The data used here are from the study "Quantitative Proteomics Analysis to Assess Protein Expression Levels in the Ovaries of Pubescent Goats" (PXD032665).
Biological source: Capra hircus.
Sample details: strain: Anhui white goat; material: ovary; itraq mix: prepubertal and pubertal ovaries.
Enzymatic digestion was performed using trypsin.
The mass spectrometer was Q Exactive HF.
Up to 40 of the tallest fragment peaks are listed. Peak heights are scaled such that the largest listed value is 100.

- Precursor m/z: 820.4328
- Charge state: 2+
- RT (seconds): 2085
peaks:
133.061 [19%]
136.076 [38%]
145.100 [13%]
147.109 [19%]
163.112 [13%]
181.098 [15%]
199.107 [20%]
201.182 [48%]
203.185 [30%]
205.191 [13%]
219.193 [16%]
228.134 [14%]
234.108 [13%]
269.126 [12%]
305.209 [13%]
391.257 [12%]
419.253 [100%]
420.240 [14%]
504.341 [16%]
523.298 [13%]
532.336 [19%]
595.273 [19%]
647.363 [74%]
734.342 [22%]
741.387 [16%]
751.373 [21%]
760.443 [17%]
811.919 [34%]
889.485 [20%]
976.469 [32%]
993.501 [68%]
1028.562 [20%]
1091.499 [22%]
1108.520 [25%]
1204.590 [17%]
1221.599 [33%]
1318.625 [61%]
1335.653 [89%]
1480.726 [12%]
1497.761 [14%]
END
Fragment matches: 133.061 (y1), 136.076 (Imm-Y), 181.098 (PT-H2O internal), 199.107 (PT internal), 234.108 (y2), 305.209 (cleaved tag), 391.257 (a1), 419.253 (b1), 504.341 (a2), 523.298 (b6²⁺), 532.336 (b2), 595.273 (y5), 647.363 (b3), 734.342 (y6-NH3), 751.373 (y6), 760.443 (b4), 811.919 (prec-NH3²⁺), 889.485 (b5), 976.469 (y8-NH3), 993.501 (y8), 1028.562 (b6-NH3), 1091.499 (y9-NH3), 1108.520 (y9), 1204.590 (y10-NH3), 1221.599 (y10)
Sequence: [iTRAQ8plex]-NLDIERPTYTN (confidence 0.99)
Mods: an iTRAQ 8-plex tag on the N-terminus
Formula: C64[13C]7H114N19[15N]O24
Precursor error: -0.6 ppm
Intensity explained: 65%
Cleavages seen: 8 of 10
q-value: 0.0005
Precursor neutral mass: 1638.851 Da